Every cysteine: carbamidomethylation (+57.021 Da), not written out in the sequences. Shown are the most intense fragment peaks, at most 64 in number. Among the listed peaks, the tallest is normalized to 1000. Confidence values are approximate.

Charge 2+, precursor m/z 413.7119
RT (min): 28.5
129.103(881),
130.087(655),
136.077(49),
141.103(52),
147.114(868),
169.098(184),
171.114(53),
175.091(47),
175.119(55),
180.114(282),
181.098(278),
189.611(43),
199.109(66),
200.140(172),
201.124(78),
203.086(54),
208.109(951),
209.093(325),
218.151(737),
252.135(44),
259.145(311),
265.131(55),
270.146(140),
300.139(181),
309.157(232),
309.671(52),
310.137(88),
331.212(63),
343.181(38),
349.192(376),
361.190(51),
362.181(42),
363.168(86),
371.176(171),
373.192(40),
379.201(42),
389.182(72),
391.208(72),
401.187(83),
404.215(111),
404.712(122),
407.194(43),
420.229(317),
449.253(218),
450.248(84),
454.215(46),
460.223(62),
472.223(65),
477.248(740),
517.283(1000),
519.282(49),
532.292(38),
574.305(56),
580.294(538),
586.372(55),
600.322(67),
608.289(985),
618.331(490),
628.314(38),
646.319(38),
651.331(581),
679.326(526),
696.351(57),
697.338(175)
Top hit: [Gln->pyro-Glu]-QPTPAMAK (99%)
Elemental formula: C36H59N9O11S | Calculated mass: 825.4055 Da | Mass error: +4.6 ppm | Backbone bonds with an ion: 6 of 7 | Protein: Epidermal growth factor receptor kinase substrate 8-like protein 2 (EPS8L2, Q9H6S3) | Location: 488-495 | Protein's organism: Homo sapiens
Assigned peaks: y1 (147.114) | y2 (218.151) | y3 (349.192) | y4 (420.229) | y5 (517.283) | y5++ (259.145) | y6 (618.331) | y6++ (309.671) | b2 (209.093) | b4 (407.194) | y1-H2O (129.103) | y1-NH3 (130.087) | y2-H2O (200.140) | y2-NH3 (201.124) | y6-H2O (600.322) | b4-H2O (389.182) | b5-H2O (460.223) | a2 (181.098) | a4 (379.201) | int(PA-CO) (141.103) | int(PA) (169.098) | int(PT-CO) (171.114) | int(AM-CO) (175.091) | int(PT) (199.109) | int(AM) (203.086) | int(TPA-H2O) (252.135) | int(TPA) (270.146) | int(PAM) (300.139) | int(PAMA) (371.176) | int(TPAM) (401.187)

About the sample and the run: Sample from Homo sapiens. These are HCD spectra.